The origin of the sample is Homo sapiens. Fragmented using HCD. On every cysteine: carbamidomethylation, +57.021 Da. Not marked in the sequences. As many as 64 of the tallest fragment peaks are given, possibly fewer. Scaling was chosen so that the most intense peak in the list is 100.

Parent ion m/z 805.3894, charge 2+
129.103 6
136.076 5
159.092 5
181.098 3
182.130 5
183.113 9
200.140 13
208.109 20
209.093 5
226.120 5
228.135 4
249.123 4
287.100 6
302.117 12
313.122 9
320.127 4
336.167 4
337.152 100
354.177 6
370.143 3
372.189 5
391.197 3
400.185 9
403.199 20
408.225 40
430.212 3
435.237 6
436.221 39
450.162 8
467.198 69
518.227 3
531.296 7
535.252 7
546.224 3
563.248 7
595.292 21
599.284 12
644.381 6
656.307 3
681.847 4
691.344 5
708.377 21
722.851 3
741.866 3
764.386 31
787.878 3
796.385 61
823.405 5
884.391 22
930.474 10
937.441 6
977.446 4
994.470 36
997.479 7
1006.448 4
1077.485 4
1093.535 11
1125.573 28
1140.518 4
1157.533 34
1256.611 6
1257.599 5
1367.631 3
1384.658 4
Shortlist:
- QPQVYGNDIKPGM[+15.9949]F [secure, 99%]
PTMs: oxidation on M13
Elemental formula: C72H108N18O22S
Source protein: Transmembrane protease serine 11A (TMPRSS11A, Q6ZMR5)
Organism: Homo sapiens
Residues whose order the peaks leave open: Q1-P2
Peak labels:
136.076 immonium Y
200.140 QV-CO internal
208.109 b2-H2O+
209.093 b2-NH3+
226.120 b2+
228.135 QV internal
249.123 y2-CH4SO+
287.100 GND internal
302.117 PGM[+15.9949] internal
313.122 y2+
336.167 b3-H2O+
337.152 b3-NH3+
354.177 b3+
370.143 y3+
391.197 QVY internal
400.185 GNDI internal
403.199 y7-H2O++
430.212 KPGM[+15.9949] internal
435.237 b4-H2O+
436.221 b4-NH3+
450.162 YGND internal
467.198 y4+
531.296 y5-CH4SO+
595.292 y5+
599.284 b5-NH3+
644.381 y6-CH4SO+
656.307 b6-NH3+
691.344 y6-NH3+
708.377 y6+
722.851 b13++
796.385 parent-H2O++
823.405 y7+
884.391 b8-H2O+
930.474 y9-CH4SO+
937.441 y8+
977.446 y9-NH3+
994.470 y9+
997.479 b9-H2O+
1093.535 y10-CH4SO+
1125.573 b10-H2O+
1157.533 y10+
1256.611 y11+
1367.631 y12-NH3+
1384.658 y12+